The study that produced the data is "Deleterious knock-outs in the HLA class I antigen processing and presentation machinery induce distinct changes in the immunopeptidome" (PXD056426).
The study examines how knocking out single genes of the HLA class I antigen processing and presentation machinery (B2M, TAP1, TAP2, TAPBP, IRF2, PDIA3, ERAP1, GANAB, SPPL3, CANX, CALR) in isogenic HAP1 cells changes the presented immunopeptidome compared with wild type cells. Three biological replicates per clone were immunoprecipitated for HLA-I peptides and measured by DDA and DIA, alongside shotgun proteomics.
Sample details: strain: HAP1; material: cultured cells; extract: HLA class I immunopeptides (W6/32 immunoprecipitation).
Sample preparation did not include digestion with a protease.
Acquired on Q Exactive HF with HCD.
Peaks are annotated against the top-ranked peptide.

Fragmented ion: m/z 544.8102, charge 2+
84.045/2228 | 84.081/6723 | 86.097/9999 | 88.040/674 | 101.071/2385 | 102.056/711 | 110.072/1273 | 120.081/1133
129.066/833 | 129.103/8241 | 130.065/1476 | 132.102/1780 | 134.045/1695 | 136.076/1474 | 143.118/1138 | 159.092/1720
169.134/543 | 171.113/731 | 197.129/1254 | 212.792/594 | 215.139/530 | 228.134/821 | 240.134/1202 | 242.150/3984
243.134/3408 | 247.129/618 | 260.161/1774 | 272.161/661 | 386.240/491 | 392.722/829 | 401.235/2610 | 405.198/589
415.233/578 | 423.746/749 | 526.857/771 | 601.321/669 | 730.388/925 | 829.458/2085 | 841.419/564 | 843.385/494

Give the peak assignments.
84.045 E-H2O immonium, 84.081 K-NH3 immonium, 86.097 L/I immonium, 101.071 Q immonium, 102.056 E immonium, 132.102 y1, 159.092 W immonium, 240.134 b2-H2O, 242.150 y2-H2O, 243.134 y2-NH3, 260.161 y2, 386.240 b3, 415.233 b7++, 730.388 b6, 829.458 b7

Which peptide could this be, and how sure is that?
KEKGTWVQL (prob. 99%)

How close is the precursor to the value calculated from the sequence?
Error in ppm: +3.0 (calculated m/z 544.8086).

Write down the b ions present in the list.
b3, b6 and b7.